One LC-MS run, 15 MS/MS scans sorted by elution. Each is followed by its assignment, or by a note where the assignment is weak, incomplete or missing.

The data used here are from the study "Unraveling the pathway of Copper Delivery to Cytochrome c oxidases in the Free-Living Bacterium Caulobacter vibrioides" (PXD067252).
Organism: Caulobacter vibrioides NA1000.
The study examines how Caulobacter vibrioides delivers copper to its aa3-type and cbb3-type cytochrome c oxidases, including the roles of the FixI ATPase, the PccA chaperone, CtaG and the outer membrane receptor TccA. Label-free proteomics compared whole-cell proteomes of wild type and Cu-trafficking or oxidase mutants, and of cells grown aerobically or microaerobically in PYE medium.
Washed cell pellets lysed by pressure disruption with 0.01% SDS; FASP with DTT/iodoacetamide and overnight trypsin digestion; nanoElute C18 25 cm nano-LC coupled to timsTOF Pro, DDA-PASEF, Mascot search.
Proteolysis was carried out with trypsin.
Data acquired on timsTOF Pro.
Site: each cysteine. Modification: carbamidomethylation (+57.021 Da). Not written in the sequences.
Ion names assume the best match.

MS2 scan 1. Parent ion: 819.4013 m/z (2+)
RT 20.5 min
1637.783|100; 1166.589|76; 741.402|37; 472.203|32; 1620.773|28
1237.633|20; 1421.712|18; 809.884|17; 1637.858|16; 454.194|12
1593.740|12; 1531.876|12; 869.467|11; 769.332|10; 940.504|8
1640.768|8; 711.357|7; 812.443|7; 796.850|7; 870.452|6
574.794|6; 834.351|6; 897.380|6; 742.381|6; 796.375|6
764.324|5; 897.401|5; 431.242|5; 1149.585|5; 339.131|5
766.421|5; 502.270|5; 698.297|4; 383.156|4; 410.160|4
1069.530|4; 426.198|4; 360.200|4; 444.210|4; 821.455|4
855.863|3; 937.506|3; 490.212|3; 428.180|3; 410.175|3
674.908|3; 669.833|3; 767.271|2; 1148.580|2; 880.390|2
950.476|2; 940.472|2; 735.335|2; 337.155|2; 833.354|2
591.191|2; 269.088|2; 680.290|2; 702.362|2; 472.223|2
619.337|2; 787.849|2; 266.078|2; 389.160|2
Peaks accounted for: 360.20 is y4 | 431.24 is y5 | 502.27 is y6 | 741.40 is y9 | 812.44 is y10 | 869.47 is y11 | 940.50 is y12 | 1069.53 is y13 | 1166.59 is y14 | 1237.63 is y15 | 669.83 is y16^2+ | 1421.71 is y17 | 711.36 is y17^2+ | 472.20 is b5 | 698.30 is b7 | 769.33 is b8 | 897.40 is b10 | 1148.58 is y14-H2O | 1149.59 is y14-NH3 | 574.79 is y14-H2O^2+ | 702.36 is y17-H2O^2+ | 383.16 is b4-H2O | 454.19 is b5-H2O | 680.29 is b7-H2O | 444.21 is a5 | 1637.78 is prec | 426.20 is internal PEAGA
Peptide call: TDT(-18.01)TAPEAGAPAAAAGGAR
Estimated confidence: weak
Not ruled out: TDTT(-18.01)APEAGAPAAAAGGAR (very weak)

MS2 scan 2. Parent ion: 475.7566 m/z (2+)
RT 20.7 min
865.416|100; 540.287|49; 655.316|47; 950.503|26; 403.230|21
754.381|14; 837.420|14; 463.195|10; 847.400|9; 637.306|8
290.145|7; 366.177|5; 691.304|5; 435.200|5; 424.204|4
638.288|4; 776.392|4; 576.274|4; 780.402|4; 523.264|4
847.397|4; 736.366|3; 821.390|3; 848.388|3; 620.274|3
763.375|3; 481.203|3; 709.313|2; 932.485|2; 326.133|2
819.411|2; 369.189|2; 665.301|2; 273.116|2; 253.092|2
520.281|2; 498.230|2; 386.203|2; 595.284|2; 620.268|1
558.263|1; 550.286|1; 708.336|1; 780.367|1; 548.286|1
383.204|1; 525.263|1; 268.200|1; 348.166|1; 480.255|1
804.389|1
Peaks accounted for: 290.15 is y2 | 403.23 is y3 | 540.29 is y4 | 655.32 is y5 | 754.38 is y6 | 837.42 is y7 | 548.29 is b5 | 776.39 is b7 | 273.12 is y2-NH3 | 386.20 is y3-NH3 | 523.26 is y4-NH3 | 637.31 is y5-H2O | 638.29 is y5-NH3 | 736.37 is y6-H2O | 819.41 is y7-H2O | 268.20 is a3 | 950.50 is prec | 253.09 is internal DH | 366.18 is internal DHL | 435.20 is internal T(-18.01)VDH | 481.20 is internal DHLD
Peptide call: LT(-18.01)VDHLDR
Estimated confidence: strong
Not ruled out: none close
Calculated monoisotopic mass: 949.4981 Da
Order not shown by the fragments: none

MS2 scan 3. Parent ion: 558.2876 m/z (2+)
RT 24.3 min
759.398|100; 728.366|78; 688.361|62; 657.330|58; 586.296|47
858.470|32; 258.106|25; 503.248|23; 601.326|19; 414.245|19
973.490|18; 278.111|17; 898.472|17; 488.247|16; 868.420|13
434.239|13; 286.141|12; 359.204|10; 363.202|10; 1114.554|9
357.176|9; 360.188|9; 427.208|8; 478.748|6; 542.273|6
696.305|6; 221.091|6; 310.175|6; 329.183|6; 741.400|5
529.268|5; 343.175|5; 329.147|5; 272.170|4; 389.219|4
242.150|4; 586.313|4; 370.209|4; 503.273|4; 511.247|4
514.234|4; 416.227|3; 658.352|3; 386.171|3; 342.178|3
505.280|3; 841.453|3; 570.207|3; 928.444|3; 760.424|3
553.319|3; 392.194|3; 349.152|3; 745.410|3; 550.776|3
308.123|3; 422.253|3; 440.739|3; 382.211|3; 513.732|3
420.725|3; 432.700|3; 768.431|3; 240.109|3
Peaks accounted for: 272.17 is y2 | 359.20 is y3 | 488.25 is y4 | 601.33 is y5 | 688.36 is y6 | 759.40 is y7 | 858.47 is y8 | 973.49 is y9 | 258.11 is b3 | 357.18 is b4 | 342.18 is y3-NH3 | 741.40 is y7-H2O | 841.45 is y8-NH3 | 420.73 is y8-H2O^2+ | 329.18 is a4 | 286.14 is internal ADV
Peptide call: AADVASLESPR
Estimated confidence: very strong
Not ruled out: none close
Calculated monoisotopic mass: 1114.5619 Da
Order not shown by the fragments: P10-R11

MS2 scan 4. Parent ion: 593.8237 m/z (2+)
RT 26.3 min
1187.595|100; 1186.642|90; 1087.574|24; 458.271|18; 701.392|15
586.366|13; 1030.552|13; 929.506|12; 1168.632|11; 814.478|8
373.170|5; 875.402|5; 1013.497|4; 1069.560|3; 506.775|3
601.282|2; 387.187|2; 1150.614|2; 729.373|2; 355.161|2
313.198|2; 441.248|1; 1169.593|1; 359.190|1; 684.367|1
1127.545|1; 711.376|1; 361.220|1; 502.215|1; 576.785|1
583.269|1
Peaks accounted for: 361.22 is y3 | 458.27 is y4 | 586.37 is y5 | 701.39 is y6 | 814.48 is y7 | 929.51 is y8 | 1030.55 is y9 | 1087.57 is y10 | 373.17 is b4 | 601.28 is b6 | 729.37 is b7 | 441.25 is y4-NH3 | 684.37 is y6-NH3 | 1069.56 is y10-H2O | 355.16 is b4-H2O | 583.27 is b6-H2O | 1186.64 is prec | 387.19 is internal GTDI
Peptide call: VGTDIDKPSVR
Estimated confidence: very strong
Not ruled out: none close
Calculated monoisotopic mass: 1185.6354 Da
Order not shown by the fragments: S9-R11

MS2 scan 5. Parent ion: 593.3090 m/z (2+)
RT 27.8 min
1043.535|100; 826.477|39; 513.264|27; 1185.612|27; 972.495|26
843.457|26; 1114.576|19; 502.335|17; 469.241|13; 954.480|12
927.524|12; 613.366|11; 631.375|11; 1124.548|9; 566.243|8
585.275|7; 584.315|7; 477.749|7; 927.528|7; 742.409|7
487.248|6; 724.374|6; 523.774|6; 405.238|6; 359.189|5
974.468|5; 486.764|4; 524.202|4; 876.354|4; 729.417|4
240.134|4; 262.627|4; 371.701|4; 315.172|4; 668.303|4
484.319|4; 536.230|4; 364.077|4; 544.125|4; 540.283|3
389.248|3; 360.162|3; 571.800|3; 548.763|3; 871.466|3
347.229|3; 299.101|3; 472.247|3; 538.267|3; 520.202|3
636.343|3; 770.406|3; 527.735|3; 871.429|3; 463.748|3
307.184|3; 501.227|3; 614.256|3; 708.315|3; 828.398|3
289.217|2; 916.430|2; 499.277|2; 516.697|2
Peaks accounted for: 389.25 is y3 | 502.34 is y4 | 631.38 is y5 | 742.41 is y6 | 843.46 is y7 | 972.50 is y8 | 1043.54 is y9 | 1114.58 is y10 | 484.32 is y4-H2O | 613.37 is y5-H2O | 307.18 is y5-H2O^2+ | 954.48 is y8-H2O | 477.75 is y8-H2O^2+ | 513.26 is y9-H2O^2+ | 1185.61 is prec
Peptide call: AAAETE(-18.01)ELTLR
Estimated confidence: weak
Not ruled out: AAAET(-18.01)EELTLR (very weak); AAAETEE(-18.01)LTLR (very weak)

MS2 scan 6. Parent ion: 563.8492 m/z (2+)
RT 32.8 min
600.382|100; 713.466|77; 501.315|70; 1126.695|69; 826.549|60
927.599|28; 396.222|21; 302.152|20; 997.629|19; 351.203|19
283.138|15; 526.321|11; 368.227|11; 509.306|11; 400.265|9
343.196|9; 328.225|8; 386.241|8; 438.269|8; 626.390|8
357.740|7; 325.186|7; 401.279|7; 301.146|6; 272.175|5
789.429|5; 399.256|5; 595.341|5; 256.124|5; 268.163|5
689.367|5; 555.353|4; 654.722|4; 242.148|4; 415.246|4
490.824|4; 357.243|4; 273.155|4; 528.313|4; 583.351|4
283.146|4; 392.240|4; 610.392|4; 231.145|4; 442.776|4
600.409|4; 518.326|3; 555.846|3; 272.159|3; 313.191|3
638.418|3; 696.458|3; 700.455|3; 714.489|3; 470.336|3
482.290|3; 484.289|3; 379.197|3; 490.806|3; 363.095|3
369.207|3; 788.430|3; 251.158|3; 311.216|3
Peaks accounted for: 272.18 is y2 | 400.27 is y3 | 501.32 is y4 | 600.38 is y5 | 713.47 is y6 | 357.24 is y6^2+ | 826.55 is y7 | 927.60 is y8 | 301.15 is b4 | 626.39 is b7 | 484.29 is y4-NH3 | 583.35 is y5-NH3 | 490.82 is y9-H2O^2+ | 283.14 is b4-H2O | 396.22 is b5-H2O | 509.31 is b6-H2O | 273.16 is a4 | 1126.70 is prec | 328.23 is internal TLL
Peptide call: GAATLLVTKPR
Estimated confidence: very strong
Not ruled out: none close
Calculated monoisotopic mass: 1125.6870 Da
Order not shown by the fragments: G1-A3, P10-R11

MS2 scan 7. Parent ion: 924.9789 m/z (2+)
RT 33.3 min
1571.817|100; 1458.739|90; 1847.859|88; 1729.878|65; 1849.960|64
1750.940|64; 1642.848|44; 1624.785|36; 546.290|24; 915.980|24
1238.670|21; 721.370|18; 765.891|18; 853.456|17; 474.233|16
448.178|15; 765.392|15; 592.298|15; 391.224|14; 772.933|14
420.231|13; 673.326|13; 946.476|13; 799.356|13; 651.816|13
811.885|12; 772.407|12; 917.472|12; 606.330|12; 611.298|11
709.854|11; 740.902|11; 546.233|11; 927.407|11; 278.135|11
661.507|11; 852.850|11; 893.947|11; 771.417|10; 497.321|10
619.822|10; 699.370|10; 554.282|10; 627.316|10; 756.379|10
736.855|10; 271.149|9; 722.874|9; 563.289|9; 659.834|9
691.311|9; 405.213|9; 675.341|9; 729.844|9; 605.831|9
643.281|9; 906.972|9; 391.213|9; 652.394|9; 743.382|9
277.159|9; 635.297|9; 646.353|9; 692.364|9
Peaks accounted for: 278.14 is y3 | 391.21 is y4 | 554.28 is y5 | 611.30 is y6 | 811.89 is y18^2+ | 497.32 is b5 | 1238.67 is b14 | 619.82 is b14^2+ | 1458.74 is b16 | 1571.82 is b17 | 1642.85 is b18 | 1729.88 is b19 | 692.36 is y7-H2O | 721.37 is b16-NH3^2+ | 915.98 is prec-H2O^2+ | 271.15 is internal GGR | 405.21 is internal GYLA
Peptide call: IIGGRPGTGGTDGVGYLAST
Estimated confidence: strong
Not ruled out: none close
Calculated monoisotopic mass: 1847.9377 Da
Order not shown by the fragments: G3-R5, P6-V14

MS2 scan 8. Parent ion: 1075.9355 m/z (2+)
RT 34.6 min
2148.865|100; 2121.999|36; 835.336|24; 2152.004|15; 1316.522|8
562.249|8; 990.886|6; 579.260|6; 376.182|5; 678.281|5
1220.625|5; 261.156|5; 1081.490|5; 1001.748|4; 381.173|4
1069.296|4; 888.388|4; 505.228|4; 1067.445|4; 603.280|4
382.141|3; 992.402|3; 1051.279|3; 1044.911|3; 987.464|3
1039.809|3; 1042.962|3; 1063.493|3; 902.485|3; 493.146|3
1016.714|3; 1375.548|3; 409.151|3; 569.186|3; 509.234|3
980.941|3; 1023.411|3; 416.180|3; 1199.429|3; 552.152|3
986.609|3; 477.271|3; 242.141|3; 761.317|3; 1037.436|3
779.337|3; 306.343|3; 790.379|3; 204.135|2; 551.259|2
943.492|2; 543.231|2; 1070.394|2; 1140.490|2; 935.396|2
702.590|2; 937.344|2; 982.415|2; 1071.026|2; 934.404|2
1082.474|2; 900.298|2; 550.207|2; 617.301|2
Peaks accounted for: 204.14 is y2 | 261.16 is y3 | 376.18 is y4 | 505.23 is y5 | 562.25 is y6 | 835.34 is y9 | 934.40 is y10 | 1081.49 is y11 | 990.89 is y18^2+ | 579.26 is b5 | 1070.39 is b9 | 1316.52 is b11 | 937.34 is b8-H2O | 1199.43 is b10-H2O | 569.19 is internal CTFC
Peptide call: AVCTFCDTDFVGTDGEN(+0.98)GGK
Estimated confidence: very strong
Not ruled out: none close
Calculated monoisotopic mass: 2149.8569 Da
Order not shown by the fragments: A1-V2, C3-F5, C6-D9, G12-D14, G19-K20

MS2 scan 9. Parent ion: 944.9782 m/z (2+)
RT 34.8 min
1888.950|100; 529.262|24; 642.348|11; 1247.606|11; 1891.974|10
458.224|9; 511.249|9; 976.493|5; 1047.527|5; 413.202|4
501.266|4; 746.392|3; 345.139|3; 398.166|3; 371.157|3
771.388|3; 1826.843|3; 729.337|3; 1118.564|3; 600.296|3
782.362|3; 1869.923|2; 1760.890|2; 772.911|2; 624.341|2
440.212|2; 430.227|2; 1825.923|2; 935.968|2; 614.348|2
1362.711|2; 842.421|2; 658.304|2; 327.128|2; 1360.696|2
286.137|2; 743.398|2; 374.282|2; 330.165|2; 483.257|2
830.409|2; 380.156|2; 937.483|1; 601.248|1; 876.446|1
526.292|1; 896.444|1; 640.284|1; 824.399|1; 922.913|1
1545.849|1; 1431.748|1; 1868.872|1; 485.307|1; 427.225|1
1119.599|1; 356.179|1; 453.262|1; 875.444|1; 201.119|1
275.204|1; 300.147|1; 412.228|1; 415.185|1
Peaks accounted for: 275.20 is y2 | 374.28 is y3 | 746.39 is y6 | 875.44 is y7 | 976.49 is y8 | 1047.53 is y9 | 1118.56 is y10 | 1247.61 is y11 | 1360.70 is y12 | 1431.75 is y13 | 772.91 is y14^2+ | 1760.89 is y16 | 345.14 is b4 | 458.22 is b5 | 529.26 is b6 | 642.35 is b7 | 771.39 is b8 | 842.42 is b9 | 485.31 is y4-H2O | 614.35 is y5-H2O | 327.13 is b4-H2O | 440.21 is b5-H2O | 511.25 is b6-H2O | 624.34 is b7-H2O | 430.23 is a5 | 501.27 is a6 | 935.97 is prec-H2O^2+ | 1888.95 is prec | 330.17 is internal TDL
Peptide call: GATDLAIEAATENEEVKK
Estimated confidence: very strong
Not ruled out: none close
Calculated monoisotopic mass: 1887.9426 Da
Order not shown by the fragments: G1-A2, T3-D4, N13-E15

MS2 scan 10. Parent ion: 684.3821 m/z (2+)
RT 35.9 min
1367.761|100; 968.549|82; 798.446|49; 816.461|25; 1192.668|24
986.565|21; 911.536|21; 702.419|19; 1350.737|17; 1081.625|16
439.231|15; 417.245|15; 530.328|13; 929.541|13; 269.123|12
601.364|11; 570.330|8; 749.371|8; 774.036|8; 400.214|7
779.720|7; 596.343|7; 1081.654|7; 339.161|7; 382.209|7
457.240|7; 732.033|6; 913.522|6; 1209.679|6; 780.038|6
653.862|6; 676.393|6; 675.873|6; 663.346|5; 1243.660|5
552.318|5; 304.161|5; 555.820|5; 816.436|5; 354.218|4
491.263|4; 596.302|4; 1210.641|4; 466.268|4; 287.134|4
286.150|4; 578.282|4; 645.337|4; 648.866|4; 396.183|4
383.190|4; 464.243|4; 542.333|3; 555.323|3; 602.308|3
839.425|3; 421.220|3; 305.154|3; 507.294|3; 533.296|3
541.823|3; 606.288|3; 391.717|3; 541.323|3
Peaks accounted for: 304.16 is y2 | 417.25 is y3 | 530.33 is y4 | 601.36 is y5 | 798.45 is y7 | 911.54 is y8 | 968.55 is y9 | 1081.63 is y10 | 541.32 is y10^2+ | 1209.68 is y11 | 648.87 is y12^2+ | 287.13 is b3 | 400.21 is b4 | 457.24 is b5 | 570.33 is b6 | 286.15 is y2-H2O | 1192.67 is y11-NH3 | 596.34 is y11-H2O^2+ | 269.12 is b3-H2O | 382.21 is b4-H2O | 383.19 is b4-NH3 | 439.23 is b5-H2O | 552.32 is b6-H2O | 675.87 is prec-NH3^2+ | 1367.76 is prec | 541.82 is y10^2+ isotope
Peptide call: ASQLGLNT(-18.01)AIIER
Estimated confidence: very weak
Not ruled out: none close

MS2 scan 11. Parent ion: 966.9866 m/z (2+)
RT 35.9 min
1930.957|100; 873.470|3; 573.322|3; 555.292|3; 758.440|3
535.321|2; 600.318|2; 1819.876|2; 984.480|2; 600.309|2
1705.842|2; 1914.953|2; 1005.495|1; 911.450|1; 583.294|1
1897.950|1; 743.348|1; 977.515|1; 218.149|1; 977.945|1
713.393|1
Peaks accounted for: 573.32 is y5 | 758.44 is y7 | 873.47 is y8 | 1705.84 is y15 | 1819.88 is y17 | 600.32 is b6 | 713.39 is b7 | 583.29 is b6-NH3 | 911.45 is b9-H2O
Peptide call: IGGPFQLTDMN(+0.98)GKPVTEK
Estimated confidence: strong
Not ruled out: none close
Calculated monoisotopic mass: 1931.9663 Da
Order not shown by the fragments: P4-Q6, T8-M10, G12-K13, P14-K18

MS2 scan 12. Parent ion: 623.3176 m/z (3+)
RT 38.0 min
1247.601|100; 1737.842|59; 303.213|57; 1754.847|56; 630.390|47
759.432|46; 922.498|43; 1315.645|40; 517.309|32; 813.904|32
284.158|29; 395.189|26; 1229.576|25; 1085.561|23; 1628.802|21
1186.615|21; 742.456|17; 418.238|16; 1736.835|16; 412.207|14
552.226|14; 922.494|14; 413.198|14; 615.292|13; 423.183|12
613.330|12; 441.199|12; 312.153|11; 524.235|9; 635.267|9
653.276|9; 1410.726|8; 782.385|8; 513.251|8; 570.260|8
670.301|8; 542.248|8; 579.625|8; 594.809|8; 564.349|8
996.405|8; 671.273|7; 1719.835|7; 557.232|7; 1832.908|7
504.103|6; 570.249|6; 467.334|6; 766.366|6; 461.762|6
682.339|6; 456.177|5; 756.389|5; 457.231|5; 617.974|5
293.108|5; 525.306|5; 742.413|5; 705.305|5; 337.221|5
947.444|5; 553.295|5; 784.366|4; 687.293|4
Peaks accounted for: 303.21 is y2 | 418.24 is y3 | 517.31 is y4 | 630.39 is y5 | 759.43 is y6 | 922.50 is y7 | 1085.56 is y8 | 1186.62 is y9 | 1315.65 is y10 | 756.39 is y12^2+ | 813.90 is y13^2+ | 1754.85 is y14 | 553.30 is b5 | 682.34 is b6 | 742.41 is y6-NH3 | 1410.73 is y11-H2O | 1736.84 is y14-H2O | 1737.84 is y14-NH3 | 423.18 is b4-NH3 | 766.37 is b7-NH3 | 525.31 is a5 | 312.15 is internal DT(-18.01)I | 441.20 is internal DT(-18.01)IE | 456.18 is internal YYE | 457.23 is internal ELVD
Peptide call: LQDT(-18.01)IETYYELVDKR
Estimated confidence: moderate
Not ruled out: LQDTIE(-18.01)TYYELVDKR (very weak)

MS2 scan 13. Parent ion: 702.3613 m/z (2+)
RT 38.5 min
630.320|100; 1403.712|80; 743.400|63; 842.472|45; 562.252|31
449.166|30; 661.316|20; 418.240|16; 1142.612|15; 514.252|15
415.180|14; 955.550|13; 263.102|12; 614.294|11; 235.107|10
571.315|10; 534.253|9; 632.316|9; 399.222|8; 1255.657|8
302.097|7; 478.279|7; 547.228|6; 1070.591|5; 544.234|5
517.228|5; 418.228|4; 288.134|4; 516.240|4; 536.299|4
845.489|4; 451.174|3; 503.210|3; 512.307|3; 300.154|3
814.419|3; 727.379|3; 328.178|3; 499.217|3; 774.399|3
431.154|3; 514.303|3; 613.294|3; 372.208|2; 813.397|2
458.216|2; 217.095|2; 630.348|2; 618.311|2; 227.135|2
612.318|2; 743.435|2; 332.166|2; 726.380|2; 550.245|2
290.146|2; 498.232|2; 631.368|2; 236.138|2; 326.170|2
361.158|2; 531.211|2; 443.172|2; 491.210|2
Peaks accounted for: 290.15 is y2 | 418.24 is y3 | 630.32 is y5 | 743.40 is y6 | 372.21 is y6^2+ | 842.47 is y7 | 955.55 is y8 | 478.28 is y8^2+ | 1070.59 is y9 | 571.32 is y10^2+ | 263.10 is b2 | 449.17 is b4 | 562.25 is b5 | 661.32 is b6 | 774.40 is b7 | 516.24 is y4-NH3 | 612.32 is y5-H2O | 613.29 is y5-NH3 | 726.38 is y6-NH3 | 431.15 is b4-H2O | 544.23 is b5-H2O | 235.11 is a2 | 534.25 is a5 | 1403.71 is prec | 300.15 is internal ADL | 302.10 is internal DAD | 326.17 is internal IPD | 399.22 is internal ADLV | 415.18 is internal DADL
Peptide call: FDADLVIPDKDR
Estimated confidence: very strong
Not ruled out: none close
Calculated monoisotopic mass: 1402.7092 Da
Order not shown by the fragments: F1-D2, P8-D9, D11-R12

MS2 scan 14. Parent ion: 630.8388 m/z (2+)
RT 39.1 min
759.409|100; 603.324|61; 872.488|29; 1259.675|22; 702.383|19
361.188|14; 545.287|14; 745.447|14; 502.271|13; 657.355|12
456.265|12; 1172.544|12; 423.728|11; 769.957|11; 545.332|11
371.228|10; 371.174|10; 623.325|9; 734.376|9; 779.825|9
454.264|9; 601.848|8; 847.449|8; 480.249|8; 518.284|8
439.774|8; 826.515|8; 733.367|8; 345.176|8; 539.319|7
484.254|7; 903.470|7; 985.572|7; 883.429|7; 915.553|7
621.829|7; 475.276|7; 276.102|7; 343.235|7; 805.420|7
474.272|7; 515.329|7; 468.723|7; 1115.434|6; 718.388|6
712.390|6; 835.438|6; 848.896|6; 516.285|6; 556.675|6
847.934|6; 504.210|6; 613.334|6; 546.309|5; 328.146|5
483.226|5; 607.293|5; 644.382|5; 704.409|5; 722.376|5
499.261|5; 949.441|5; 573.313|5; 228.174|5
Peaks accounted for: 546.31 is y5 | 603.32 is y6 | 702.38 is y7 | 759.41 is y8 | 872.49 is y9 | 985.57 is y10 | 276.10 is b3 | 502.27 is b5 | 371.17 is b4-H2O | 484.25 is b5-H2O | 883.43 is b10-NH3 | 474.27 is a5 | 621.83 is prec-H2O^2+ | 371.23 is internal GSLL
Peptide call: MGSLLGVGQGSVR
Estimated confidence: very strong
Not ruled out: none close
Calculated monoisotopic mass: 1259.6656 Da
Order not shown by the fragments: M1-S3, Q9-R13

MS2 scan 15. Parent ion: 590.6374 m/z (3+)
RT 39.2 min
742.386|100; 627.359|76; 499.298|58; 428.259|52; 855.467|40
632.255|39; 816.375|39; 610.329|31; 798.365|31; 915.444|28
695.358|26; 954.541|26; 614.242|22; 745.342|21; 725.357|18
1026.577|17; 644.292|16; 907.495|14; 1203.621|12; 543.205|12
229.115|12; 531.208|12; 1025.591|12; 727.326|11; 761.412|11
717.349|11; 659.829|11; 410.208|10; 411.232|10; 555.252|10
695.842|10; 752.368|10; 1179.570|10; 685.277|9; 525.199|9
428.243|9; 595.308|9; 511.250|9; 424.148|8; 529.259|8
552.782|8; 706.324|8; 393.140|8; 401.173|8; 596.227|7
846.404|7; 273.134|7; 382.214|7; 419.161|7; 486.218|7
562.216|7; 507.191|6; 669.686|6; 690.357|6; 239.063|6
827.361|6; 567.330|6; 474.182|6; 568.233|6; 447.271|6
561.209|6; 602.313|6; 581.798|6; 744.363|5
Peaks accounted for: 428.26 is y4 | 499.30 is y5 | 627.36 is y6 | 742.39 is y7 | 855.47 is y8 | 428.24 is y8^2+ | 954.54 is y9 | 1025.59 is y10 | 561.21 is b6 | 632.26 is b7 | 745.34 is b8 | 816.38 is b9 | 915.44 is b10 | 411.23 is y4-NH3 | 610.33 is y6-NH3 | 725.36 is y7-NH3 | 543.21 is b6-H2O | 614.24 is b7-H2O | 727.33 is b8-H2O | 798.37 is b9-H2O
Peptide call: TGETGDAIAVLDQAGT(-18.01)LR
Estimated confidence: strong
Not ruled out: none close
Calculated monoisotopic mass: 1768.8955 Da
Order not shown by the fragments: T1-D6, G15-R18